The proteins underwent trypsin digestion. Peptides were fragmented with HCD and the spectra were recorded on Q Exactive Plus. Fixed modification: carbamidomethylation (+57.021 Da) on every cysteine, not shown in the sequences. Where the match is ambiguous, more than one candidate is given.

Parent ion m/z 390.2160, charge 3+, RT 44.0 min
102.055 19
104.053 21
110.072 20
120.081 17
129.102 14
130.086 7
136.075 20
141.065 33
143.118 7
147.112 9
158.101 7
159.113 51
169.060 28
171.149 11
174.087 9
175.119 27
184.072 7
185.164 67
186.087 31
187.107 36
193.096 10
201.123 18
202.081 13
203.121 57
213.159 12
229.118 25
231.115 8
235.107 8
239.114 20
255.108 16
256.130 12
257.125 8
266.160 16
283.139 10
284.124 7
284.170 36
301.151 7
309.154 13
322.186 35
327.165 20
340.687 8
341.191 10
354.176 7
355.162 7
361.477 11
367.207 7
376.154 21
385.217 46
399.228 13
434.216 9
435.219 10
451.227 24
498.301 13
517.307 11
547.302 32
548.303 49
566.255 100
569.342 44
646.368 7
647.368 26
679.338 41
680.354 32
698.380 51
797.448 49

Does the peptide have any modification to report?
The answer is no.

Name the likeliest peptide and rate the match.
ANSVVEAITHK (99%)

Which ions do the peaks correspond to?
102.055 is immonium E, 110.072 is immonium H, 129.102 is y1-H2O, 130.086 is y1-NH3, 147.112 is y1, 169.060 is b2-NH3, 186.087 is b2, 255.108 is b3-H2O, 266.160 is y2-H2O, 283.139 is internal NSV-H2O, 284.170 is y2, 301.151 is internal NSV, 340.687 is y6-H2O^2+, 354.176 is b4-H2O, 355.162 is b4-NH3, 367.207 is y3-H2O, 385.217 is y3, 399.228 is y7^2+, 498.301 is y4, 569.342 is y5, 698.380 is y6, 797.448 is y7